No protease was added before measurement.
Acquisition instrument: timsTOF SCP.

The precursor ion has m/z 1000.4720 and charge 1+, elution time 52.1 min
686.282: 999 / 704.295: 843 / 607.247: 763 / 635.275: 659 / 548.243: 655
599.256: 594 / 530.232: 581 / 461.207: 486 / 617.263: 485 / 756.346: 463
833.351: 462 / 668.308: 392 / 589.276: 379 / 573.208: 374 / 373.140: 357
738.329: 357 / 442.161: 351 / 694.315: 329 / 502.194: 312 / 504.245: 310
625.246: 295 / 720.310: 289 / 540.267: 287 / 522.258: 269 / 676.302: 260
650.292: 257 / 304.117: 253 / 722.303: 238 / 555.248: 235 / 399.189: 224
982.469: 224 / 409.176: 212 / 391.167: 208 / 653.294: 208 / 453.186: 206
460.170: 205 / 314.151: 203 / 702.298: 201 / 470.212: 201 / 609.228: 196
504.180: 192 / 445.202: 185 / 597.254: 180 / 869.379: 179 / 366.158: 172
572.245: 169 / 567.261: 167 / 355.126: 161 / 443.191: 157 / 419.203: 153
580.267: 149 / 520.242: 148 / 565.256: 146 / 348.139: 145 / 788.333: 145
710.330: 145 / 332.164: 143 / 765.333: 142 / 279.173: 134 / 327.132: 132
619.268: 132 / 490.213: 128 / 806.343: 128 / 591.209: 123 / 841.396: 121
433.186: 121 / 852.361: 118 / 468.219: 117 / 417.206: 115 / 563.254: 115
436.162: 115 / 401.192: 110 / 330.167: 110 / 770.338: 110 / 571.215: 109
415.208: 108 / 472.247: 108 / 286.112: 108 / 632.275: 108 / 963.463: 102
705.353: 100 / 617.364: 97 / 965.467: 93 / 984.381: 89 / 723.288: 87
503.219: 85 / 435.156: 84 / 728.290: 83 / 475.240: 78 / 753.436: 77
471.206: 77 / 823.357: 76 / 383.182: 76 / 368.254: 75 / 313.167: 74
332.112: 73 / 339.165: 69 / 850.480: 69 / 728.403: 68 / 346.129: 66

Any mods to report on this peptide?
No modifications to list.

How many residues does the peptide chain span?
9 residues.

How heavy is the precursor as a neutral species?
999.465 Da, which is the difference m/z − 1.00728 multiplied by 1.

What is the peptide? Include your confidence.
MLSESSSFL, probability 99%

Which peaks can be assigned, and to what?
279.173  y2
304.117  int(SES)
330.167  int(LSE)
332.164  b3
409.176  int(SSSF)
417.206  int(LSES)
443.191  b4-H2O
461.207  b4
520.242  a5
522.258  y5-H2O
530.232  b5-H2O
540.267  y5
548.243  b5
617.263  b6-H2O
635.275  b6
694.315  a7
704.295  b7-H2O
722.303  b7
738.329  y7-H2O
756.346  y7
869.379  b8
982.469  parent-H2O